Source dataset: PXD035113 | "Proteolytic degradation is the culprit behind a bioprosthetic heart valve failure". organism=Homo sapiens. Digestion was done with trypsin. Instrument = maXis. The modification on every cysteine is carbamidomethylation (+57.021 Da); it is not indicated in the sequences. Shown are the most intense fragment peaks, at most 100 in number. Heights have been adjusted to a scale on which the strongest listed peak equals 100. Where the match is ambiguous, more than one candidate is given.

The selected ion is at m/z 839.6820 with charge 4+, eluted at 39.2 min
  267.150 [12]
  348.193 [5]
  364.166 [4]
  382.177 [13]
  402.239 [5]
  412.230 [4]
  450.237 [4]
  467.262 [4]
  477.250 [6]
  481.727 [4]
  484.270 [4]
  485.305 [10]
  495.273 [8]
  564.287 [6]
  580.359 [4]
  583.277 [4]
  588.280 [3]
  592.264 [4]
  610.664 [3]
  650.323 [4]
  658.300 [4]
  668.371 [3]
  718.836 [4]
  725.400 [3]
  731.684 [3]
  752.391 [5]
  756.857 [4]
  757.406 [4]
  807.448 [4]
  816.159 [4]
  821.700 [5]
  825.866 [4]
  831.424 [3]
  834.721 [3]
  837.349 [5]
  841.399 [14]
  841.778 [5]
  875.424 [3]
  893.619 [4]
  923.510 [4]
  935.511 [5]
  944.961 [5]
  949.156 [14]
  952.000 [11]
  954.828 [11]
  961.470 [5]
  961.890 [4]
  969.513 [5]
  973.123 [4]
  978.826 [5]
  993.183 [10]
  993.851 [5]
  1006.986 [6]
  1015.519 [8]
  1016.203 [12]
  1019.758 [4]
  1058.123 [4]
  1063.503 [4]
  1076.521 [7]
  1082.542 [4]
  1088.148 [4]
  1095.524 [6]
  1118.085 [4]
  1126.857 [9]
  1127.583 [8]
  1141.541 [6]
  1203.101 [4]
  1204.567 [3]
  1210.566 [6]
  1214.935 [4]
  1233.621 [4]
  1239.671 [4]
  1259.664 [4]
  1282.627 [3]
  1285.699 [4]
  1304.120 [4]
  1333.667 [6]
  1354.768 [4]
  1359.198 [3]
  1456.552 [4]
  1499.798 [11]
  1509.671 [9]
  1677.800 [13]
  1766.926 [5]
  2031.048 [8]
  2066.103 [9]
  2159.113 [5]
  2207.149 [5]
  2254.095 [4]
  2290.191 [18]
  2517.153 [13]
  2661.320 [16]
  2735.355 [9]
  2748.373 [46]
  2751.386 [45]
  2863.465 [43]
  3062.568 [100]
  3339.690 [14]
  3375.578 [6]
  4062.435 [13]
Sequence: FFSLLSGSLNSHGLELNADILGTDKINSGAHK
ID confidence: 90%
Calculated monoisotopic mass: 3354.7208 Da; Mass error: -6.5 ppm; Explained intensity: 20%; Bond coverage: 10 of 31; Observed mass: 3354.699 Da
Fragment annotation:
- 412.230: y4
- 969.513: y9
- 1127.583: y11
- 564.287: y11^2
- 1766.926: y17
- 2066.103: y20
- 2290.191: y22
- 2661.320: y26
- 2748.373: y27
- 382.177: b3
- 752.391: b7
- 668.371: y13-18^2
- 364.166: b3-18
- 477.250: b4-18
- 267.150: a2